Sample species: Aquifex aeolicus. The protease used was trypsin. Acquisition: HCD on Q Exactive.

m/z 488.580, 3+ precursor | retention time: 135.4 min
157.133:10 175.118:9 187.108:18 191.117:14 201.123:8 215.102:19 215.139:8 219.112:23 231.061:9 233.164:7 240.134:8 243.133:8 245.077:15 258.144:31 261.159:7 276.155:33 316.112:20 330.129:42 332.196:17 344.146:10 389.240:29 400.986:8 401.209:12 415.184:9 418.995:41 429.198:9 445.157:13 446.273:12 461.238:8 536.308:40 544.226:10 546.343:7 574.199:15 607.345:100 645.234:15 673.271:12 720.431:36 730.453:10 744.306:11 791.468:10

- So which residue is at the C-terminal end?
  Lysine, i.e. K.

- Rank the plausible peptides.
  VDDVDEAIAFIEK (secure)

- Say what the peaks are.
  {"187.108": "a2", "191.117": "AF-CO internal", "215.102": "b2", "215.139": "IE-CO internal", "219.112": "AF internal", "231.061": "DD internal", "233.164": "FI-CO internal", "243.133": "IE internal", "245.077": "DE internal", "258.144": "y2-H2O", "261.159": "FI internal", "276.155": "y2", "316.112": "DEA internal", "330.129": "b3", "332.196": "IAF internal", "344.146": "VDE internal", "389.240": "y3", "415.184": "VDEA internal", "429.198": "b4", "445.157": "DDVD internal", "461.238": "AFIE internal", "536.308": "y4", "544.226": "b5", "607.345": "y5", "673.271": "b6", "720.431": "y6", "744.306": "b7", "791.468": "y7"}

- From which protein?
  Gamma-glutamyl phosphate reductase (proA, O67166), residues 329 to 341.

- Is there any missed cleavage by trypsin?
  The peptide contains none.

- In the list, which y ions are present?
  y2, y3, y4, y5, y6 and y7.

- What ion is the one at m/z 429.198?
  Ion b4 is the peak at m/z 429.198: the first 4 residues (VDDV), charge 1+.